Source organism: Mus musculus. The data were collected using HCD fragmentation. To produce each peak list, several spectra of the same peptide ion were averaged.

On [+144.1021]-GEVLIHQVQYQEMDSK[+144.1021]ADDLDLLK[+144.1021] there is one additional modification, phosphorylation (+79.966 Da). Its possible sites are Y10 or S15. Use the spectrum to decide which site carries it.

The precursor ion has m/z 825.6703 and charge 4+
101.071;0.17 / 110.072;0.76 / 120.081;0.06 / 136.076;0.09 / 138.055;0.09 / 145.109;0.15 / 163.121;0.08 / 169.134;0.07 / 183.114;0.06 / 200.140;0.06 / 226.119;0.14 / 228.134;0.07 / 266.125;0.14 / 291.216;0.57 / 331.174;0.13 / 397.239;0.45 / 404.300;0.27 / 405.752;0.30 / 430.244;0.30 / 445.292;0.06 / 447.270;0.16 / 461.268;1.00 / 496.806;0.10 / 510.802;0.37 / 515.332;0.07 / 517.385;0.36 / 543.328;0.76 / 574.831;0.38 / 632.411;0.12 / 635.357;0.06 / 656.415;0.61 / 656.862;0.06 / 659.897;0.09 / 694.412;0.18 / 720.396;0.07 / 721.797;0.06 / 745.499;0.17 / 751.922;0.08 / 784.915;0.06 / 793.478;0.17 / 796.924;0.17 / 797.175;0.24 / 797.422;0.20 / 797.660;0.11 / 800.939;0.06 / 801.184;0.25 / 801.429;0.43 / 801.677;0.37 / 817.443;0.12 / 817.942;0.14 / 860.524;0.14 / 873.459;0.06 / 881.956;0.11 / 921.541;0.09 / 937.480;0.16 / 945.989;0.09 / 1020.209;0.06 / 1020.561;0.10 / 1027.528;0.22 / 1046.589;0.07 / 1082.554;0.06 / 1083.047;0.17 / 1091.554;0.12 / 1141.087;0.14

The fragment evidence, b11^2+ at 720.396 and b12^2+ at 784.915, agrees with S15 but not with Y10. The modified residue is S15: [+144.1021]-GEVLIHQVQYQEMDS[+79.9663]K[+144.1021]ADDLDLLK[+144.1021].

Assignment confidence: 99%
Identified fragments:
101.071 immonium Q
110.072 immonium H
136.076 immonium Y
145.109 cleaved tag
200.140 int(QV-CO)
228.134 int(QV)
266.125 int(HQ)
291.216 y1
331.174 b2
397.239 b6^2+
404.300 y2
430.244 b3
461.268 b7^2+
510.802 b8^2+
515.332 a4
517.385 y3
543.328 b4
574.831 b9^2+
632.411 y4
656.415 b5
659.897 y9^2+
694.412 y10-H3PO4^2+
720.396 b11^2+
745.499 y5
751.922 y11-H3PO4^2+
784.915 b12^2+
793.478 b6
801.184 p-H3PO4^4+
801.429 p-H3PO4^4+ isotope
801.677 p-H3PO4^4+ 2nd isotope
817.443 y12-H3PO4^2+
817.942 y12-H3PO4^2+ isotope
860.524 y6
881.956 y13-H3PO4^2+
945.989 y14-H3PO4^2+
1027.528 y15-H3PO4^2+
1046.589 y8
1091.554 y16-H3PO4^2+
1141.087 y17-H3PO4^2+